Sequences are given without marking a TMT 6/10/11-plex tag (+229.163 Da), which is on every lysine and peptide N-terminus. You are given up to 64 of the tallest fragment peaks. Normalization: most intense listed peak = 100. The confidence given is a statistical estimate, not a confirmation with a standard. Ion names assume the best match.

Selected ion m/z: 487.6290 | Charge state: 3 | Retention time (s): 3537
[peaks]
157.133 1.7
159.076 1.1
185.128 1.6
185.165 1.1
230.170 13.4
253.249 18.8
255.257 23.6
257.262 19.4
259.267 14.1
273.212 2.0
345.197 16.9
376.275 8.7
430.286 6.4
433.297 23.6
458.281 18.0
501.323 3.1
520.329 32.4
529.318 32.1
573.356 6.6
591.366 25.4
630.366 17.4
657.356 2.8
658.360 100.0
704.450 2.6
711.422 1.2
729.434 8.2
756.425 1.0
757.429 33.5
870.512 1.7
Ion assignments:
y1 +K 376.275
y2 +G 433.297
y3 +S 520.329
y4 +A 591.366
y5 +I 704.450
b1 +D 345.197
b2 +I 458.281
b3 +A 529.318
b4 +E 658.360
b5 +V 757.429
b6 +I 870.512
y4-H2O 573.356
a2 430.286
a3 501.323
a4 630.366
a5 729.434
int. IA-CO 157.133
int. AS 159.076
int. IA 185.128
tag ion 230.170
Match: DIAEVIASGK
Estimated probability: 99%
Competing matches: none
PTMs: only the fixed ones; Monoisotopic mass: 1459.8652 Da; Backbone bonds with an ion: 9 of 9; From protein: Uncharacterized protein (KIW84_062186, A0A9D5A5H5); Protein's organism: Pisum sativum; Precursor neutral mass: 1459.865 Da

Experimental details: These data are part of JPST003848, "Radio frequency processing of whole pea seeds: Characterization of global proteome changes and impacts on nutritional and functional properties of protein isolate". The sample originates from Lathyrus oleraceus subsp. oleraceus. The sample: material: seed protein isolate. Enzyme: trypsin. For these measurements the instrument was Q Exactive.